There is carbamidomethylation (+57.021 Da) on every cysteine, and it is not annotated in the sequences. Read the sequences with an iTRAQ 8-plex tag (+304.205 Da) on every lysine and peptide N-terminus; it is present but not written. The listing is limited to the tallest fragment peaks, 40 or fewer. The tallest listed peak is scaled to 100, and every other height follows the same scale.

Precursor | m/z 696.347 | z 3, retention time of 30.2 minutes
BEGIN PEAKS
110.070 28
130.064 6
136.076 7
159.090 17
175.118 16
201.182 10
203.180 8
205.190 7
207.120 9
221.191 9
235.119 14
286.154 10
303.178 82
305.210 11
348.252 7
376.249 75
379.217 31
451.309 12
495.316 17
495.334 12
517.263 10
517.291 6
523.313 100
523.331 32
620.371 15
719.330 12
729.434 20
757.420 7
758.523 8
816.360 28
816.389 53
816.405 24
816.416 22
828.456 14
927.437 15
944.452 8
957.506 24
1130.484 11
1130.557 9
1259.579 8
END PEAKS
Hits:
- AFPHAEWQPSDVDQR: 99%
PTMs: only the fixed ones | Chemical formula: C86[13C]7H135N26[15N]O28 | Observed mass: 2086.019 Da | Stretches of unproven order: S10-D11, V12-D13
Annotation:
175.118  y1 +R
303.178  y2 +Q
517.263  y4 +VD
719.330  y6 +SD
816.389  y7 +P
944.452  y8 +Q
1259.579  y10 +EW
376.249  b1 +A
523.313  b2 +F
620.371  b3 +P
757.420  b4 +H
379.217  b4(2+)
828.456  b5 +A
957.506  b6 +E
286.154  y2-NH3
348.252  a1
495.316  a2
729.434  a4
235.119  internal PH
110.070  H immonium
159.090  W immonium
305.210  whole tag

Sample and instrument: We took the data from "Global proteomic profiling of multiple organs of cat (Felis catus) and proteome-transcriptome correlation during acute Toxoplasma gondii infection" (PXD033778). In terms of species, the sample is from Felis catus. The protease here was trypsin. Mass spectrometer: TripleTOF 5600.